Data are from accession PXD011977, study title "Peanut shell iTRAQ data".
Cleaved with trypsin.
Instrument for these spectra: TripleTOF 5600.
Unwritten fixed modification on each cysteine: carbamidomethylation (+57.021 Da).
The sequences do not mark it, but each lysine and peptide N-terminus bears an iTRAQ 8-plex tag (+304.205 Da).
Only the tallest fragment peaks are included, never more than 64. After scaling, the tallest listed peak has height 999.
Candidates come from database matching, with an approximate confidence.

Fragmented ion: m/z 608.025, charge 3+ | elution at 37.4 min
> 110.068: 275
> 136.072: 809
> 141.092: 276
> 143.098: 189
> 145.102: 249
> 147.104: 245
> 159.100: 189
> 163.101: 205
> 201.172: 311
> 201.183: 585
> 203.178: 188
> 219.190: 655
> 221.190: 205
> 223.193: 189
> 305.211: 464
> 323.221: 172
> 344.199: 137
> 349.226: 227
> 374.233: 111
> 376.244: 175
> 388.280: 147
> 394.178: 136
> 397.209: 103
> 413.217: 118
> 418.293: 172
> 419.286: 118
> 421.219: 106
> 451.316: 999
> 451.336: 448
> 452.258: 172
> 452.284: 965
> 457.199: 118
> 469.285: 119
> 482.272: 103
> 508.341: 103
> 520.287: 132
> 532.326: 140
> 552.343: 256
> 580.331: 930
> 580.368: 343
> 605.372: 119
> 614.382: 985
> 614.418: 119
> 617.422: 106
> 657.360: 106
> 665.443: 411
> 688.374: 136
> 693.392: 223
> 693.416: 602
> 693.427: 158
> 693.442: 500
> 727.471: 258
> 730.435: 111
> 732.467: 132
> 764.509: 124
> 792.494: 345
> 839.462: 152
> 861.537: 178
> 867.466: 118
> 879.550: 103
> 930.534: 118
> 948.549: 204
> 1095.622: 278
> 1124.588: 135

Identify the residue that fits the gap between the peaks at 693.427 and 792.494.
Spacing 99.067 -> valine (V), residue mass 99.068.

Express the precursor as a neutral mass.
Taking the proton mass 1.00728 off the m/z and then multiplying by 3 gives 1821.053 Da.

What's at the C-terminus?
It is lysine (K).

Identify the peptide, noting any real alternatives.
FQLVSSEIYK, almost certain, 99%

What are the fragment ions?
y1 at 451.316; y2 at 614.382; y3 at 727.471; b1 at 452.284; b2 at 580.331; b3 at 693.427; b4 at 792.494; b6-H2O at 948.549; a2 at 552.343; cleaved tag at 305.211

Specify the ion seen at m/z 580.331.
The ion b2 accounts for m/z 580.331: the first 2 residues (FQ), charge 1+.